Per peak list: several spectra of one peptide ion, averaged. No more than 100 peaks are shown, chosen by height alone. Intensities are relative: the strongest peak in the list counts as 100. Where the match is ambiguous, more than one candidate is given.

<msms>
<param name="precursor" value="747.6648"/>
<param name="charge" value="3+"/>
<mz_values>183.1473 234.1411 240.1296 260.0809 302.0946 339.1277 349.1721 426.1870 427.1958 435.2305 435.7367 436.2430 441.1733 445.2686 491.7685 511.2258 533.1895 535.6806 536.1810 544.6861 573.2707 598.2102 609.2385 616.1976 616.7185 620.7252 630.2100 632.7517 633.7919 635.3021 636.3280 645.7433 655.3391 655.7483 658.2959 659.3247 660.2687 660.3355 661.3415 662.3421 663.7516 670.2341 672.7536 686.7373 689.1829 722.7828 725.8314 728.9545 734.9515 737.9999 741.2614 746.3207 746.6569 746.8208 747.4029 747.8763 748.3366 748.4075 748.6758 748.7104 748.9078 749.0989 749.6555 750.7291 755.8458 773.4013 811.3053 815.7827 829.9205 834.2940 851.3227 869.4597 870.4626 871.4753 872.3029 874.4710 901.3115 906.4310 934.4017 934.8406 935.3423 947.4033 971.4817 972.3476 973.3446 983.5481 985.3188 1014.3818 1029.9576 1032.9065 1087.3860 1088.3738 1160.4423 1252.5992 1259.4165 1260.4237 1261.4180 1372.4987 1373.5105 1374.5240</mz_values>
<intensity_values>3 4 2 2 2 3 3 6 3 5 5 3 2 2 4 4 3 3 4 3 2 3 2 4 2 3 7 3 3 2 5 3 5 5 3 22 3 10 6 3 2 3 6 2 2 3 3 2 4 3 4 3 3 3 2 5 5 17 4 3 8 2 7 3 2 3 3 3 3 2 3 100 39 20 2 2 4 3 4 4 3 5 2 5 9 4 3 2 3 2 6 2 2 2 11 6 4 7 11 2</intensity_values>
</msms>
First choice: HMIEDDC[Carbamidomethyl]ADN[Deamidated]GIPLPNVN[Deamidated]SK - 65%; or HMIEDDC[Carbamidomethyl]ADN[Deamidated]GIPLPN[Deamidated]VNSK - 35%
Localization is not certain.
Peak annotations (first sequence): 234.14 (y2) | 302.09 (int(ADN[Deamidated])) | 349.17 (y3) | 426.19 (int(PNVN[Deamidated])) | 427.20 (int(PNVN[Deamidated]) iso1) | 435.23 (y8²⁺) | 435.74 (y8²⁺ iso1) | 436.24 (y8²⁺ iso2) | 491.77 (y9²⁺) | 511.23 (b4) | 630.21 (b11²⁺) | 635.30 (y12²⁺) | 636.33 (int(PLPNVN[Deamidated])) | 658.30 (y18³⁺) | 659.32 (y6) | 660.34 (y6 iso1) | 661.34 (y6 iso2) | 662.34 (y6 iso3) | 686.74 (b12²⁺) | 741.26 (b6) | 869.46 (y8) | 870.46 (y8 iso1) | 871.48 (y8 iso2) | 901.31 (b7) | 972.35 (b8) | 1087.39 (b9) | 1088.37 (b9 iso1) | 1252.60 (y12-NH3) | 1259.42 (b11) | 1260.42 (b11 iso1) | 1261.42 (b11 iso2) | 1372.50 (b12) | 1373.51 (b12 iso1) | 1374.52 (b12 iso2)

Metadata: Source species: Zea mays. Fragment ions were generated by CID.